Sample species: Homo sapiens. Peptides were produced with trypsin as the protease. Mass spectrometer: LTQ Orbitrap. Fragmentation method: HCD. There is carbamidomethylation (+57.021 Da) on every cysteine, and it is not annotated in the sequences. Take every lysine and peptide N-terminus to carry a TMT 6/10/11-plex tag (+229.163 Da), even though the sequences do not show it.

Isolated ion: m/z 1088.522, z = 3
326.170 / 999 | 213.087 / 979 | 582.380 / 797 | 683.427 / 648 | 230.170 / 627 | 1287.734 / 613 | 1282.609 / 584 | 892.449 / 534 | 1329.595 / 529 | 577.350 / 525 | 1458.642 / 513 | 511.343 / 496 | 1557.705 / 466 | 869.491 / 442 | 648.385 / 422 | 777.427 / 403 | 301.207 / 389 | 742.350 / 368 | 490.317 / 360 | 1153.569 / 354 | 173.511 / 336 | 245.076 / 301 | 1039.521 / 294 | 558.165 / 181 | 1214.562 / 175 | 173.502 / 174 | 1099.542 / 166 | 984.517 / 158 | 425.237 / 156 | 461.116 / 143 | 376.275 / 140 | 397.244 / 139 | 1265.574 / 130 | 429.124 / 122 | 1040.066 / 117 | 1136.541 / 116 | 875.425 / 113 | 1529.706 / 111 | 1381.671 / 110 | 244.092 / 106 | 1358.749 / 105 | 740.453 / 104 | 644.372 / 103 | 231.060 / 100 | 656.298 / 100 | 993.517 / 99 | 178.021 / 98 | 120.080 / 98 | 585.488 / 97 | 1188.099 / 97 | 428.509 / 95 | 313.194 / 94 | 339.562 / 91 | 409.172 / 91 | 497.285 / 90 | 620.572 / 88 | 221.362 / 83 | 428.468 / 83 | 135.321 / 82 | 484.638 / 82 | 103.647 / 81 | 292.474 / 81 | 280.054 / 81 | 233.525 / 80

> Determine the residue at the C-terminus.
N = asparagine.

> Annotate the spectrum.
120.080: imm. F, 213.087: int PD, 230.170: tag ion, 231.060: int DD, 244.092: int EN, 245.076: int ED, 301.207: b1, 326.170: int EVP, 425.237: int VPDL, 461.116: int DDDD, 490.317: y2, 511.343: b3, 577.350: y3, 582.380: b4, 648.385: y4, 683.427: b5, 740.453: b6, 777.427: y5, 869.491: b7, 875.425: y6-NH3, 892.449: y6, 984.517: b8, 1039.521: y7, 1099.542: b9, 1136.541: y8-NH3, 1153.569: y8, 1214.562: b10, 1265.574: y9-NH3, 1282.609: y9, 1329.595: b11, 1381.671: y10, 1458.642: b12, 1529.706: a13, 1557.705: b13

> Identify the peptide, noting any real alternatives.
1. APLATGEDDDDEVPDLVENFDEASKN (prob. 0.99)